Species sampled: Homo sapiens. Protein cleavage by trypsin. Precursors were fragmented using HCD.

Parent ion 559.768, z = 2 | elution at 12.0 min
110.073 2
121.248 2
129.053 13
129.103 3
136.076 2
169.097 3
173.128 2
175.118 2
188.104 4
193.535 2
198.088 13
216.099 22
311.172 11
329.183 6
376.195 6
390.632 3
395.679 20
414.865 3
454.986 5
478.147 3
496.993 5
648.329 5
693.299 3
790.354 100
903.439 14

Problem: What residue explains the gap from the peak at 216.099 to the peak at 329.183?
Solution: That is a gap of 113.084, so it matches leucine or isoleucine (L/I) (residue mass 113.084).

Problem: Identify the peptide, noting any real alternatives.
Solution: NTLPAMDNSR
Confidence: very strong

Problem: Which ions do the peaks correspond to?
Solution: {"790.35": "y7", "216.10": "b2", "395.68": "y7^2+", "903.44": "y8", "198.09": "b2-18", "311.17": "b3-18", "376.20": "y3", "329.18": "b3", "188.10": "a2", "693.30": "y6", "169.10": "internal PA", "175.12": "y1"}

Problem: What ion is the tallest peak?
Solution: Ion: y7. m/z: 790.354. Corresponds to the last 7 residues (PAMDNSR), charge 1+.

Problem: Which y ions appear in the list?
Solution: y1, y3, y6, y7 and y8.